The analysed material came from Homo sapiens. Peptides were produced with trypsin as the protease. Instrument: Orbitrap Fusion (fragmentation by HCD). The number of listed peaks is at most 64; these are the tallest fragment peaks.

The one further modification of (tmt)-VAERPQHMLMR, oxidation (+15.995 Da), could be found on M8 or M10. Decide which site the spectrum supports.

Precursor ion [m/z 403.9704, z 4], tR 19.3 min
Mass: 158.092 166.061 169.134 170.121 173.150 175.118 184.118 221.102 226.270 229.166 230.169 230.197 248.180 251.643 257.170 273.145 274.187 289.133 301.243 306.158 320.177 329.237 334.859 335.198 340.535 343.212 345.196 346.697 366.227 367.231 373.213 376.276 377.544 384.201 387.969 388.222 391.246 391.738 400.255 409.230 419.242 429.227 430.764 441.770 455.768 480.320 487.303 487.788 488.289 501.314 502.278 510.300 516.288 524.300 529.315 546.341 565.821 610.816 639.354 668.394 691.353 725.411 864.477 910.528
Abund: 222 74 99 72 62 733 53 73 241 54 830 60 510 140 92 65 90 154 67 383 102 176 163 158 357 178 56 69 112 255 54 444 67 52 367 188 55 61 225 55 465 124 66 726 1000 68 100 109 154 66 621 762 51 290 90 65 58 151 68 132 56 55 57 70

Site: M8. Peptide: (tmt)-VAERPQHM(ox)LMR. The fragment evidence, y2 at 306.158 and y3 at 419.242, agrees with M8 but not with M10.

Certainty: 0.99
Fragment ions:
ion	m/z
y1-NH3	158.092
y1	175.118
intact tag	230.169
y2-NH3	289.133
a1	301.243
y2	306.158
b1	329.237
b4^2	343.212
precursor-CH4SO^4	387.969
precursor-CH4SO^4 13C	388.222
b5^2	391.738
y3	419.242
b6^2	455.768
y4-CH4SO	502.278
b7^2	524.300
b3	529.315
b4-NH3	668.394
b6	910.528